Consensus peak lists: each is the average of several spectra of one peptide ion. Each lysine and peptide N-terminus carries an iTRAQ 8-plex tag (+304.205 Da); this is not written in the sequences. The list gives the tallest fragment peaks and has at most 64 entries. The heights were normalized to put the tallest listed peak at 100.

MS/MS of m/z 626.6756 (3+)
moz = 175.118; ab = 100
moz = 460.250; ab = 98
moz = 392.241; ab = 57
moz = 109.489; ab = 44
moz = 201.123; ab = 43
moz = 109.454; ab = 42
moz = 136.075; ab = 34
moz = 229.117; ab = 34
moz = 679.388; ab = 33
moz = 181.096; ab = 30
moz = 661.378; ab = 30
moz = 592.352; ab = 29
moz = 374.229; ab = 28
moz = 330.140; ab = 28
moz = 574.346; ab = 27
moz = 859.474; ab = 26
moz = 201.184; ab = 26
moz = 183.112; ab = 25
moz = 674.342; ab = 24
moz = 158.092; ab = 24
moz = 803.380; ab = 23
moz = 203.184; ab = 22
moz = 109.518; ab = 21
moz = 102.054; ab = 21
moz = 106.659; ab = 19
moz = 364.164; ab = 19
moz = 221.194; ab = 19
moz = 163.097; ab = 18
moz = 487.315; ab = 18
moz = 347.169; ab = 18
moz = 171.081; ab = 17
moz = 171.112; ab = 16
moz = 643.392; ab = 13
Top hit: SISSPTVVEVDLGDR
Est. probability: 99%
Elemental formula: C73[13C]7H136N21[15N]O29 | Calculated mass: 1877.0049 Da | Matched intensity: 66% | Bonds covered: 8 of 14 | Protein: 3-dehydroquinate synthase, chloroplastic (DHQS, Q8VYV7) | Protein's organism: Arabidopsis thaliana
Ions assigned: 102.054: imm. E, 158.092: y1-NH3+, 171.112: int LG, 175.118: y1+, 183.112: int IS-H2O, 201.123: int IS, 229.117: int VE, 330.140: y3-NH3+, 347.169: y3+, 392.241: b1+, 460.250: y4+, 487.315: b2-H2O+, 574.346: b3-H2O+, 592.352: b3+, 661.378: b4-H2O+, 674.342: y6+, 679.388: b4+, 803.380: y7+, 859.474: b6-H2O+

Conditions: The sample is from Arabidopsis thaliana. Fragmentation was carried out by HCD.